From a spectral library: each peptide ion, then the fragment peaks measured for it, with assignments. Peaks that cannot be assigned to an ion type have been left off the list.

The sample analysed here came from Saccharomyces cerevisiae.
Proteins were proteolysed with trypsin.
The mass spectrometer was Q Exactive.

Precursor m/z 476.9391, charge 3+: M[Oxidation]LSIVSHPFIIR
104.05 (int. 31) [imm(M)]
110.07 (int. 497) [imm(H)]
120.08 (int. 292) [imm(F)]
159.11 (int. 116) [internal-VS-CO]
173.13 (int. 233) [internal-LS-CO]
175.12 (int. 239) [y1]
187.11 (int. 108) [internal-VS]
197.13 (int. 95) [b2-CH4SO]
199.18 (int. 89) [internal-II-CO]
201.12 (int. 206) [internal-LS]
207.09 (int. 32) [internal-SH-H2O]
217.13 (int. 50) [internal-PF-CO]
225.10 (int. 56) [internal-SH]
227.17 (int. 28) [internal-II]
233.13 (int. 371) [a2]
245.13 (int. 36) [internal-PF]
261.12 (int. 88) [b2]
271.17 (int. 44) [y2-NH3]
288.20 (int. 92) [y2]
323.21 (int. 182) [y5(2+)]
330.14 (int. 37) [b3-H2O]
348.16 (int. 40) [b3]
391.74 (int. 45) [y6(2+)]
401.29 (int. 114) [y3]
435.26 (int. 33) [y7(2+)]
484.79 (int. 94) [y8(2+)]
548.35 (int. 240) [y4]
645.41 (int. 1000) [y5]
782.46 (int. 106) [y6]
869.50 (int. 286) [y7]
968.57 (int. 125) [y8]
Probability: 99%